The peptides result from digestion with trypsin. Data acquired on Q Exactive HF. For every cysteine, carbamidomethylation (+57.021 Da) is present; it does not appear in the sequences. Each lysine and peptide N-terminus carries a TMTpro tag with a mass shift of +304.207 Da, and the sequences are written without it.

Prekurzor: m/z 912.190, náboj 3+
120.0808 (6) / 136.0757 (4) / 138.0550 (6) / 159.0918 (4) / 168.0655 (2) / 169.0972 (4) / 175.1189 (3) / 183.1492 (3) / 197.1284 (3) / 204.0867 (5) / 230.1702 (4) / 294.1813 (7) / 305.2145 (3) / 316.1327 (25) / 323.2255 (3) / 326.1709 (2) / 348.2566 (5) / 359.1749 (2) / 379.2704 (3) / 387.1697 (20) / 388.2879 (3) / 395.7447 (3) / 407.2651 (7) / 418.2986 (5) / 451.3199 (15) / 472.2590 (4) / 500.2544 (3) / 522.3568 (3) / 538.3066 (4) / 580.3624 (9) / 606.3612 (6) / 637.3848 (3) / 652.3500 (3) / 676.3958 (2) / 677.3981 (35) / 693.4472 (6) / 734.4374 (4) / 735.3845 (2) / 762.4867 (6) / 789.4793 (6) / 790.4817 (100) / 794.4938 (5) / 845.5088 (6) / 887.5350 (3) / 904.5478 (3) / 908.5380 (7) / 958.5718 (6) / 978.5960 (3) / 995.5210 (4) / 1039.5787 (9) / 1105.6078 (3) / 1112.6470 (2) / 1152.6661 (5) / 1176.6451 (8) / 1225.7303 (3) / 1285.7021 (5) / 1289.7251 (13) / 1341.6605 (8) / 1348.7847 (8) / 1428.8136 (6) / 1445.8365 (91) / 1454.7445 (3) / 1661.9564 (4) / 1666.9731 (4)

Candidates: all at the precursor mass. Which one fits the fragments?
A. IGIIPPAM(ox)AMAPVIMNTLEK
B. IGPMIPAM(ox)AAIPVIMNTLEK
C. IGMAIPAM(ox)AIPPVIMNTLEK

The peptide is IGMAIPAM(ox)AIPPVIMNTLEK (C). The matched b and y ions number 9 for A, 9 for B and 18 for C.

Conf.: 0.99
Peaks accounted for: 169.0972 = int(PA), 197.1284 = int(PV), 294.1813 = int(PPV), 305.2145 = whole tag, 316.1327 = int(PAM(ox)), 359.1749 = int(IMN), 387.1697 = int(PAM(ox)A), 407.2651 = int(IPPV), 418.2986 = b1, 451.3199 = y1, 500.2544 = int(PAM(ox)AI), 538.3066 = int(PPVIM), 580.3624 = y2, 606.3612 = b3, 652.3500 = int(PPVIMN), 677.3981 = b4, 693.4472 = y3, 762.4867 = a5, 790.4817 = b5, 794.4938 = y4, 887.5350 = b6, 908.5380 = y5, 958.5718 = b7, 1039.5787 = y6, 1105.6078 = b8, 1112.6470 = b9-CH4SO, 1152.6661 = y7, 1176.6451 = b9, 1225.7303 = b10-CH4SO, 1289.7251 = b10, 1348.7847 = y9, 1428.8136 = y10-NH3, 1445.8365 = y10